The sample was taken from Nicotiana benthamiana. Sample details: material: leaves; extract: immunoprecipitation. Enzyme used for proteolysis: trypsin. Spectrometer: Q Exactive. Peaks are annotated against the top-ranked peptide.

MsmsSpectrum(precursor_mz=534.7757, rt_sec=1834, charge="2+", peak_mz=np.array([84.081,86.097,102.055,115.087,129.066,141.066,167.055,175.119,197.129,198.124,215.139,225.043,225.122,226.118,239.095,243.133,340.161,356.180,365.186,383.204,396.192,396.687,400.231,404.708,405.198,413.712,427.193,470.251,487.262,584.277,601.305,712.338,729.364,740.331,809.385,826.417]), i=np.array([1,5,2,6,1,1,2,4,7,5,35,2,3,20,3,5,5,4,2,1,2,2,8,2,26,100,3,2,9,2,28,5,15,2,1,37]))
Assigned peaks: 175.119 = y1 +R | 400.231 = y3 +PQ | 487.262 = y4 +S | 601.305 = y5 +N | 729.364 = y6 +Q | 365.186 = y6(2+) | 826.417 = y7 +P | 413.712 = y7(2+) | 470.251 = y8(2+) +L | 243.133 = b2 +EL | 383.204 = y3-NH3 | 584.277 = y5-NH3 | 712.338 = y6-NH3 | 356.180 = y6-H2O(2+) | 809.385 = y7-NH3 | 404.708 = y7-H2O(2+) | 405.198 = y7-NH3(2+) | 225.122 = b2-H2O | 102.055 = a1 | 215.139 = a2 | 198.124 = int PQ-CO | 226.118 = int PQ | 340.161 = int PQN | 427.193 = int PQNS | 86.097 = L/I immonium
Matches:
  ELPQNSPQR, probability 0.99
Error: +0.8 ppm | Measured neutral mass: 1067.537 Da | Stretches of unproven order: P7-Q8